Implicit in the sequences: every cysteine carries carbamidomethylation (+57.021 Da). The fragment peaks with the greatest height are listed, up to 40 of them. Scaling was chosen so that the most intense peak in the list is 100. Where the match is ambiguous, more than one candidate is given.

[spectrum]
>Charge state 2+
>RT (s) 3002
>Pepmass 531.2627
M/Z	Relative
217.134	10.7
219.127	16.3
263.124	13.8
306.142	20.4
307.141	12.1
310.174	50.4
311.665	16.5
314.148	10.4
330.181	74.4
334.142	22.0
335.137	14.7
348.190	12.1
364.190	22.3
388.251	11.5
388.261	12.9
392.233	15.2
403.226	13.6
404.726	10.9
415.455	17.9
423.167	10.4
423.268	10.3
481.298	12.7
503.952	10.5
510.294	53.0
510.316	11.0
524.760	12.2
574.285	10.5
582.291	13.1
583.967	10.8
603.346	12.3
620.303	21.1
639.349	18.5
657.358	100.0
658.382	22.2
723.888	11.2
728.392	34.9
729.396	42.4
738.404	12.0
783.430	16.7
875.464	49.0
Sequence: ADFAFSLYK, 99%
Modified residues: none
Chemical formula: C52H72N10O14
Precursor error: -11.4 ppm
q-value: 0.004
Measured neutral mass: 1060.511 Da
Peptide ends: one end was not made by the enzyme
Ions assigned: 306.14 a3; 310.17 y2; 330.18 FSL-H2O internal; 334.14 b3; 348.19 FSL internal; 423.27 y3; 510.29 y4; 639.35 y5-H2O; 657.36 y5; 728.39 y6; 875.46 y7

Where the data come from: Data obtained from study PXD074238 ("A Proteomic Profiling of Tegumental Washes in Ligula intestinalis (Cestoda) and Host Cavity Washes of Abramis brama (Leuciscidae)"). Sample conditions: extract: PBS wash with protease inhibitors. The proteins underwent trypsin digestion. Source instrument: timsTOF Pro.